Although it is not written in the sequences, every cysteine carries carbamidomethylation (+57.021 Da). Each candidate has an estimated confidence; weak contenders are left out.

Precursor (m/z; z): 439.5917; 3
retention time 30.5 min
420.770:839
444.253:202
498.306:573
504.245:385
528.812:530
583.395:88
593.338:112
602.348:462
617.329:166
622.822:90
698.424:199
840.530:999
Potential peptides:
* LFSEPVRLVEK, 90%
Modifications: none
Elemental formula: C61H101N15O17
Calculated monoisotopic mass: 1315.7500 Da
Precursor neutral mass: 1315.753 Da
Fragment assignments: 840.530 (y7); 420.770 (y7^2); 528.812 (y9^2 +SE); 602.348 (y10^2 +F); 593.338 (y10-H2O^2); 498.306 (internal RLVE)

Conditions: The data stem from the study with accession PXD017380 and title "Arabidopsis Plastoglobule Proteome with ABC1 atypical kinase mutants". This one is from Arabidopsis thaliana. Experimental condition: strain: Col-0; time: 2.5 weeks growth; medium: soil, 16 hour photoperiod. Digestion enzyme: trypsin. Instrument: Q Exactive.